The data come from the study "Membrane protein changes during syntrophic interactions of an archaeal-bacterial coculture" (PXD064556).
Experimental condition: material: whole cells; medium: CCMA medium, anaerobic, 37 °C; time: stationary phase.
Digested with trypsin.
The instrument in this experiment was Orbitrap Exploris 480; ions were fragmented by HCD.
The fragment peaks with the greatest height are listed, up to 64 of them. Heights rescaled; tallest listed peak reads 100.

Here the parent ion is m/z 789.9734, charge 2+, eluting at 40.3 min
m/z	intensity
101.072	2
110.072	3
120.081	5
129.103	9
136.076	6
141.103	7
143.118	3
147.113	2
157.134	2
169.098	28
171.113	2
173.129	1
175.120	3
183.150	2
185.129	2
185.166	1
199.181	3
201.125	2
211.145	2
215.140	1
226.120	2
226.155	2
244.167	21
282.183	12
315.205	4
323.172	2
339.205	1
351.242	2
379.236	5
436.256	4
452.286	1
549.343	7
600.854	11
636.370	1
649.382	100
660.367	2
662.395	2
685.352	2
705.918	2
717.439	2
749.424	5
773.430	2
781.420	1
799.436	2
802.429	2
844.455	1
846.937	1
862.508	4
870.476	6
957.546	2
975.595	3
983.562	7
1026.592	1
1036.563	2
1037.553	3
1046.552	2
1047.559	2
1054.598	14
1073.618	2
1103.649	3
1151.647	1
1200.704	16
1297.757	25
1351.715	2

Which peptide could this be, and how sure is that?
{"PALPPQLISYALAPK": "99%"}

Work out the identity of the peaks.
m/z 101.072: immonium Q
m/z 129.103: y1-H2O
m/z 136.076: immonium Y
m/z 141.103: a2
m/z 147.113: y1
m/z 157.134: AL-CO internal
m/z 169.098: b2
m/z 173.129: IS-CO internal
m/z 183.150: LP-CO internal
m/z 185.129: AL internal
m/z 201.125: IS internal
m/z 211.145: LP internal
m/z 226.120: PQ internal
m/z 226.155: y2-H2O
m/z 244.167: y2
m/z 282.183: b3
m/z 315.205: y3
m/z 323.172: PPQ internal
m/z 339.205: PQL internal
m/z 351.242: a4
m/z 379.236: b4
m/z 436.256: LPPQ internal
m/z 452.286: PQLI internal
m/z 549.343: PPQLI internal
m/z 600.854: y11(2+)
m/z 636.370: PPQLIS internal
m/z 649.382: y12(2+)
m/z 662.395: y6
m/z 705.918: y13(2+)
m/z 717.439: b7
m/z 749.424: y7
m/z 862.508: y8
m/z 975.595: y9
m/z 1103.649: y10
m/z 1151.647: b11
m/z 1200.704: y11
m/z 1297.757: y12

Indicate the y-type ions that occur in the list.
y1, y2, y3, y6, y7, y8, y9, y10, y11, y12 and y13.